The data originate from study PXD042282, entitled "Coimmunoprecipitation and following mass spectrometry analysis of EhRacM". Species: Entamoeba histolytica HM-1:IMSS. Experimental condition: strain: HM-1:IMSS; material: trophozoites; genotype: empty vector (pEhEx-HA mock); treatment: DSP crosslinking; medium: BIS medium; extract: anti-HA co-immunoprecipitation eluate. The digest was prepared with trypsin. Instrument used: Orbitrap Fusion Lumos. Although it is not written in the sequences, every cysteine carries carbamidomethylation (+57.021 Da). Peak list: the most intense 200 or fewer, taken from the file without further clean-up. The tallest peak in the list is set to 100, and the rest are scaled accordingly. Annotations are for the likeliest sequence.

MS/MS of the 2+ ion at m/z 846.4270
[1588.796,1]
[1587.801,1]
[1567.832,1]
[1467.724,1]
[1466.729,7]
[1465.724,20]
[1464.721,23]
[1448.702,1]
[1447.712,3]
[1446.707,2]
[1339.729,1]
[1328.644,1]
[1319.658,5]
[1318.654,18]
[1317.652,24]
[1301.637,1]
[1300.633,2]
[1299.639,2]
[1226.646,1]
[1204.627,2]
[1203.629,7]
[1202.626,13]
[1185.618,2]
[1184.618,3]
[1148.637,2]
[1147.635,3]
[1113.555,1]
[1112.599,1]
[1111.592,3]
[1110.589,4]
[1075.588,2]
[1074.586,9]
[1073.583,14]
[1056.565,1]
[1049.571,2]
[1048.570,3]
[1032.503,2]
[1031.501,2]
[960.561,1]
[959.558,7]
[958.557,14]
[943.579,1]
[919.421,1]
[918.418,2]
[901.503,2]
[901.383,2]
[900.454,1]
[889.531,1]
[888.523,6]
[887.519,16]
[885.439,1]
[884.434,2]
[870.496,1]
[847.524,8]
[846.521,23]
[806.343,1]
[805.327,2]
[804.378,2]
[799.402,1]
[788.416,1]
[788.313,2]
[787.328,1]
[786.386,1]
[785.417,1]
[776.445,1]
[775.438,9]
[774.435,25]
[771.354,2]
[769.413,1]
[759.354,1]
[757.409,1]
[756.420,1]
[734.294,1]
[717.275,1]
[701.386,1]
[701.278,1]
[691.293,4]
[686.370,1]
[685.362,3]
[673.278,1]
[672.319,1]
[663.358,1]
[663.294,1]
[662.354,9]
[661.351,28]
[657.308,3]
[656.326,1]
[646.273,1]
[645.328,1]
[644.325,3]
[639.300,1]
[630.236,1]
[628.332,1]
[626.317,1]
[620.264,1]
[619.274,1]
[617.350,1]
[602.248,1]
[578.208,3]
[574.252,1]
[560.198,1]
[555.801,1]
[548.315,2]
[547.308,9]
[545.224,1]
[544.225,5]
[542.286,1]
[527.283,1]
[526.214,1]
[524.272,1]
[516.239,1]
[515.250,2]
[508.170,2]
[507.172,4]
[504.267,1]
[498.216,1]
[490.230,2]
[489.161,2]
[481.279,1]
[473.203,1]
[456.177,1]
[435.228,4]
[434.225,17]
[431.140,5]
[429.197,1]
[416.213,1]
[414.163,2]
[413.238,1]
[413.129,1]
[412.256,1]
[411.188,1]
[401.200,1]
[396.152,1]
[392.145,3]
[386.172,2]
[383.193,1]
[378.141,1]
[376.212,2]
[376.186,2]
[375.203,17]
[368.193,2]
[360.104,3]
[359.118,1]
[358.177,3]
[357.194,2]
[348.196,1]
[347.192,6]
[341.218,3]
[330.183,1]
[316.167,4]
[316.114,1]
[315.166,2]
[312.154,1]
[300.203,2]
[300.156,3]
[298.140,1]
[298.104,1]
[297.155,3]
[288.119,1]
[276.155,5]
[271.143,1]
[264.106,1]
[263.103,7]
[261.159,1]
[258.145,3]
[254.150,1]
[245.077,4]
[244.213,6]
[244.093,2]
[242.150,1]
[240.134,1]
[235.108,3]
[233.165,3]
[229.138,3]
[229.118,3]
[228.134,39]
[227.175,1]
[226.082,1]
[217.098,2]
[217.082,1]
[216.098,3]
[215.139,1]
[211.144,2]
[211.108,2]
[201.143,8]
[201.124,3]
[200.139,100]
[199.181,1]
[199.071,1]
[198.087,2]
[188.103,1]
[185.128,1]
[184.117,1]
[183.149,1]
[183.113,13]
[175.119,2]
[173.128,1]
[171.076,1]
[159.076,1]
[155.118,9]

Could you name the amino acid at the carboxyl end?
K = lysine.

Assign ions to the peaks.
276.16 → y2
347.19 → y3
434.23 → y4
547.31 → y5
661.35 → y6
774.44 → y7
887.52 → y8
958.56 → y9
1073.58 → y10
1202.63 → y11
1317.65 → y12
1464.72 → y13
228.13 → b2
375.20 → b3
490.23 → b4
619.27 → b5
734.29 → b6
918.42 → b8
1031.50 → b9
258.15 → y2-H2O
416.21 → y4-H2O
644.33 → y6-NH3
756.42 → y7-H2O
757.41 → y7-NH3
870.50 → y8-NH3
1056.57 → y10-NH3
1184.62 → y11-H2O
1299.64 → y12-H2O
1300.63 → y12-NH3
1446.71 → y13-H2O
211.11 → b2-NH3
357.19 → b3-H2O
358.18 → b3-NH3
473.20 → b4-NH3
602.25 → b5-NH3
717.28 → b6-NH3
787.33 → b7-H2O
788.31 → b7-NH3
1328.64 → b12-NH3
200.14 → a2
159.08 → int. SA
173.13 → int. LS-CO
183.11 → int. LS-H2O
185.13 → int. AL
199.18 → int. LI-CO
201.12 → int. LS
217.08 → int. DE-CO
227.18 → int. LI
233.17 → int. LF-CO
235.11 → int. FD-CO
245.08 → int. DE
261.16 → int. LF
263.10 → int. FD
288.12 → int. SAE
297.16 → int. NLS-H2O
298.10 → int. EDA-H2O
300.16 → int. DAL
315.17 → int. NLS
316.11 → int. EDA
341.22 → int. LIN
360.10 → int. DED
376.19 → int. LFD
392.15 → int. FDE
401.20 → int. LSAE
412.26 → int. ALIN
413.24 → int. DALI
429.20 → int. EDAL
431.14 → int. DEDA
507.17 → int. FDED
184.12 → int. LS-H2O isotope
201.14 → a2 isotope
229.14 → b2 isotope
264.11 → int. FD isotope
348.20 → y3 isotope
435.23 → y4 isotope
508.17 → int. FDED isotope
548.32 → y5 isotope
645.33 → y6-NH3 isotope
662.35 → y6 isotope
663.36 → y6 2nd isotope
775.44 → y7 isotope
776.45 → y7 2nd isotope
888.52 → y8 isotope
889.53 → y8 2nd isotope
919.42 → b8 isotope
959.56 → y9 isotope
960.56 → y9 2nd isotope
1032.50 → b9 isotope
1074.59 → y10 isotope
1075.59 → y10 2nd isotope
1185.62 → y11-H2O isotope
1203.63 → y11 isotope
1204.63 → y11 2nd isotope
1301.64 → y12-NH3 isotope
1318.65 → y12 isotope
1319.66 → y12 2nd isotope
1447.71 → y13-H2O isotope
1465.72 → y13 isotope
1466.73 → y13 2nd isotope
1467.72 → y13 3rd isotope

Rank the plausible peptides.
NLFDEDALINLSAEK (confidence 0.99)

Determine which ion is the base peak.
For m/z 200.139, the assignment is a2: the first 2 residues (NL), charge 1+, minus CO.